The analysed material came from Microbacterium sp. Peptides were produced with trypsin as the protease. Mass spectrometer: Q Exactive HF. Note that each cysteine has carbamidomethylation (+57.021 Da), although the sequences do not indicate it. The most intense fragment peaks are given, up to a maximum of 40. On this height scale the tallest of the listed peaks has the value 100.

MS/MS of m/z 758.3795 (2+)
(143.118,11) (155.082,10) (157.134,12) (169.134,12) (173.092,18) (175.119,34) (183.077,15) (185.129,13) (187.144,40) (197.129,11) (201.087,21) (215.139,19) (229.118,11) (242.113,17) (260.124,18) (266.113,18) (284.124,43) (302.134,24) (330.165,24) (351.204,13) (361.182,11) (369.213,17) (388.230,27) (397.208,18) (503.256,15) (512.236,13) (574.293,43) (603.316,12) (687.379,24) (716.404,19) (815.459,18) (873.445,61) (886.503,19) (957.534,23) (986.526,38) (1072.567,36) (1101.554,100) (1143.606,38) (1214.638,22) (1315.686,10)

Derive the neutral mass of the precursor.
1514.744 Da. Working: subtract the proton mass 1.00728 from the m/z, then multiply by 2.

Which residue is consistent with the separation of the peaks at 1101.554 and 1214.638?
The separation is 113.084, consistent with leucine or isoleucine (L/I) at residue mass 113.084.

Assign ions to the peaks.
* 157.134 = int AI-CO
* 173.092 = a(2)
* 175.119 = y(1)
* 183.077 = b(2)-H2O
* 185.129 = int AI
* 187.144 = int TI-CO
* 197.129 = int TI-H2O
* 201.087 = b(2)
* 215.139 = int TI
* 229.118 = int ID
* 284.124 = b(3)-H2O
* 302.134 = b(3)
* 330.165 = int TID
* 388.230 = y(3)
* 397.208 = b(4)-H2O
* 503.256 = y(4)
* 512.236 = b(5)-H2O
* 574.293 = y(5)
* 687.379 = y(6)
* 873.445 = y(8)
* 986.526 = y(9)
* 1101.554 = y(10)
* 1214.638 = y(11)
* 1315.686 = y(12)

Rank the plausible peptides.
* EATIDLDAIADNVR, 90%

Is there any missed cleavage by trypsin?
No missed sites.

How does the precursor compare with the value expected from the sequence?
The expected m/z is 758.3861, making the error -8.7 ppm.

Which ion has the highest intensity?
That peak, m/z 1101.554, is y(10): the last 10 residues (DLDAIADNVR), charge 1+.